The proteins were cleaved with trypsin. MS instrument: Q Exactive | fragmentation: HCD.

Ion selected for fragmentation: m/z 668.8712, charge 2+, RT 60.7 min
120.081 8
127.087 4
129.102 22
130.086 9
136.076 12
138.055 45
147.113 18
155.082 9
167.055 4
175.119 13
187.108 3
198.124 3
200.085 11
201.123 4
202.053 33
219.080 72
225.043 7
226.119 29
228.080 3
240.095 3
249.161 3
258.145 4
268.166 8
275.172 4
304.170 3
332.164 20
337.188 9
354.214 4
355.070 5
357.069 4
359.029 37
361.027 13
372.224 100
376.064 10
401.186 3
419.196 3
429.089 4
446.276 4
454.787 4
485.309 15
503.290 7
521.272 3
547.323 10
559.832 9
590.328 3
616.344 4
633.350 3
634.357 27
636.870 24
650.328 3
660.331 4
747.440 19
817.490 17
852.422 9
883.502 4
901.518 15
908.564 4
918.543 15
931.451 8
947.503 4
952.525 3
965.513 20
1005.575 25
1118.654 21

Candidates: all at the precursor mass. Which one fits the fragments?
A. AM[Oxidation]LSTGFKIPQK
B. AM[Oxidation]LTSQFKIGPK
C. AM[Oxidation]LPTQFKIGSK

Final answer: A, AM[Oxidation]LSTGFKIPQK.

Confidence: confident
Fragment ions:
120.081: imm(F)
129.102: y1-H2O
130.086: y1-NH3
147.113: y1
155.082: b2-CH4SO
198.124: PQ-CO internal
201.123: LS internal
219.080: b2
226.119: PQ internal
258.145: y2-NH3
268.166: b3-CH4SO
275.172: y2
304.170: a3
332.164: b3
354.214: y3-H2O
372.224: y3
401.186: b4-H2O
419.196: b4
446.276: GFKI internal
485.309: y4
503.290: y9 2+
559.832: y10 2+
633.350: y11 2+
636.870: parent-CH4SO 2+
660.331: b7-CH4SO
817.490: y7
852.422: b8
901.518: y8-NH3
918.543: y8
947.503: b9-H2O
965.513: b9
1005.575: y9
1118.654: y10